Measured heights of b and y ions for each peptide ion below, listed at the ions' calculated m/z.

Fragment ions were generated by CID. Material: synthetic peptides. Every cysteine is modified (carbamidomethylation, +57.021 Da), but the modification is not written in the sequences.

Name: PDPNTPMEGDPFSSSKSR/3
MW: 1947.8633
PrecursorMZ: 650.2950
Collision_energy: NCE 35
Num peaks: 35
213.087 56 b2
239.143 2 y4^2
262.151 15 y2
310.140 5 b3
326.175 26 y6^2
390.246 10 y3
399.709 14 y7^2
424.183 24 b4
448.235 272 y8^2
477.278 19 y4
505.749 18 y9^2
525.230 82 b5
534.259 49 y10^2
564.310 39 y5
598.781 82 y11^2
622.283 39 b6
664.301 38 y12^2
712.827 435 y13^2
753.324 14 b7
763.351 106 y14^2
798.410 43 y7
844.367 11 b16^2
868.899 999 y16^2
882.366 13 b8
887.883 11 b17^2
895.463 80 y8
926.413 57 y17^2
939.388 2 b9
1010.490 6 y9
1054.415 84 b10
1067.512 11 y10
1151.467 2 b11
1196.554 3 y11
1327.595 1 y12
1424.647 2 y13

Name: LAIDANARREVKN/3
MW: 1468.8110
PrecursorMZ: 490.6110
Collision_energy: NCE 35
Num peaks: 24
133.061 1 y1
185.128 58 b2
245.137 5 y4^2
261.156 5 y2
298.213 6 b3
323.188 1 y5^2
360.224 11 y3
401.238 9 y6^2
413.233 15 b8^2
413.239 15 b4
436.757 8 y7^2
484.277 7 b5
529.297 82 y9^2
555.804 23 b10^2
586.810 104 y10^2
598.320 1 b6
605.339 7 b11^2
643.352 999 y11^2
645.368 12 y5
669.357 191 b7
669.386 191 b12^2
678.871 235 y12^2
825.458 1 b8
1209.670 1 b11

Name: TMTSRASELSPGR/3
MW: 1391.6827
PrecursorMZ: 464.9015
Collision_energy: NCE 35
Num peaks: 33
165.100 6 y3^2
175.119 4 y1
208.616 8 y4^2
232.140 8 y2
233.095 109 b2
265.158 10 y5^2
289.142 5 b5^2
324.660 7 b6^2
329.193 109 y3
334.143 8 b3
368.176 8 b7^2
373.196 7 y7^2
408.714 8 y8^2
416.225 99 y4
421.175 2 b4
432.698 55 b8^2
486.765 9 y9^2
489.240 51 b9^2
529.309 50 y5
530.281 56 y10^2
577.276 3 b5
580.805 999 y11^2
581.282 999 b11^2
609.793 3 b12^2
646.325 26 y12^2
648.313 6 b6
658.352 10 y6
735.345 6 b7
745.384 6 y7
816.421 1 y8
864.388 12 b8
977.472 4 b9
1064.504 2 b10

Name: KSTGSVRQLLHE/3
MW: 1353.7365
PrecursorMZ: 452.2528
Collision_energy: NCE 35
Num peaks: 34
143.063 1 y2^2
148.060 52 y1
159.095 1 b3^2
216.134 6 b2
231.121 1 b5^2
256.147 2 y4^2
280.656 1 b6^2
285.119 117 y2
317.182 1 b3
320.177 2 y5^2
358.706 6 b7^2
374.203 1 b4
398.203 145 y3
398.227 145 y6^2
422.735 5 b8^2
447.761 1 y7^2
461.235 7 b5
479.277 25 b9^2
491.277 10 y8^2
511.287 16 y4
519.788 75 y9^2
535.819 136 b10^2
560.304 4 b6
570.312 232 y10^2
613.828 999 y11^2
639.346 13 y5
716.405 4 b7
795.447 5 y6
844.464 1 b8
894.516 2 y7
957.548 1 b9
981.548 1 y8
1038.569 3 y9
1070.632 2 b10

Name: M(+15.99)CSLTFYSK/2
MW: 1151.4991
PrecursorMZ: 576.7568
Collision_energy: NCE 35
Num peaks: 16
234.145 225 y2
308.073 366 b2
323.166 9 y5^2
395.105 132 b3
397.208 388 y3
423.224 25 y7^2
503.239 106 y8^2
508.189 109 b4
609.237 59 b5
645.324 468 y5
756.305 50 b6
758.408 349 y6
845.440 999 y7
919.369 88 b7
1005.471 138 y8
1006.401 102 b8

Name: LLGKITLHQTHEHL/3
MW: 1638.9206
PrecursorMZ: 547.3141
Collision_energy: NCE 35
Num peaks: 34
227.175 43 b2
263.192 2 b5^2
268.135 8 y4^2
269.161 42 y2
284.197 11 b3
318.659 3 y5^2
370.257 5 b7^2
382.688 22 y6^2
398.203 36 y3
412.292 33 b4
438.787 84 b8^2
451.217 75 y7^2
502.816 73 b9^2
507.759 71 y8^2
535.262 366 y4
553.340 4 b10^2
558.283 30 y9^2
614.825 162 y10^2
621.870 30 b11^2
626.424 22 b6
636.310 87 y5
678.873 23 y11^2
686.391 140 b12^2
707.383 999 y12^2
739.508 53 b7
754.920 156 b13^2
763.926 280 y13^2
764.369 280 y6
876.567 29 b8
901.427 18 y7
1014.512 1 y8
1105.673 3 b10
1115.559 11 y9
1228.643 1 y10

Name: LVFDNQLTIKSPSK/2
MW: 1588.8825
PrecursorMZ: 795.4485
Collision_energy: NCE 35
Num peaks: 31
234.145 19 y2
331.198 169 y3
360.228 54 b3
380.732 16 y7^2
418.230 310 y4
437.274 16 y8^2
475.255 31 b4
501.303 66 y9^2
546.325 187 y5
558.325 297 y10^2
589.298 83 b5
615.838 82 y11^2
630.353 19 b11^2
659.409 165 y6
689.372 85 y12^2
717.357 147 b6
722.396 66 b13^2
738.906 32 y13^2
760.456 999 y7
830.441 132 b7
873.540 391 y8
931.488 171 b8
1001.599 25 y9
1044.572 215 b9
1115.642 486 y10
1172.667 121 b10
1230.669 43 y11
1259.699 101 b11
1377.737 3 y12
1443.784 126 b13
1476.806 6 y13

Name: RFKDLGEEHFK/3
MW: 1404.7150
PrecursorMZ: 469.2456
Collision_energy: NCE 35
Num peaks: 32
147.113 77 y1
216.124 11 y3^2
274.153 158 b4^2
280.645 10 y4^2
294.181 266 y2
304.177 69 b2
330.695 320 b5^2
345.166 169 y5^2
359.206 37 b6^2
373.677 94 y6^2
423.727 114 b7^2
430.219 603 y7^2
431.240 143 y3
432.272 253 b3
488.248 147 b8^2
547.299 753 b4
551.780 25 y9^2
556.778 999 b9^2
560.283 178 y4
625.314 24 y10^2
630.312 912 b10^2
660.383 62 b5
689.325 137 y5
717.404 27 b6
746.347 490 y6
846.447 45 b7
859.431 62 y7
974.458 19 y8
975.489 48 b8
1102.553 4 y9
1112.548 4 b9
1249.621 1 y10

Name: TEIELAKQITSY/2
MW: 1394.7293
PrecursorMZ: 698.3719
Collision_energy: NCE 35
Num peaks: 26
231.098 62 b2
269.113 393 y2
344.182 60 b3
370.161 375 y3
370.203 375 y6^2
457.253 22 b8^2
462.263 1 y8^2
473.224 94 b4
483.245 63 y4
513.795 49 b9^2
564.319 381 b10^2
583.327 106 y10^2
586.308 151 b5
607.835 323 b11^2
611.304 147 y5
657.345 362 b6
739.398 341 y6
785.440 78 b7
810.436 328 y7
913.499 164 b8
923.520 155 y8
1026.583 999 b9
1052.562 110 y9
1127.631 811 b10
1165.646 73 y10
1214.663 54 b11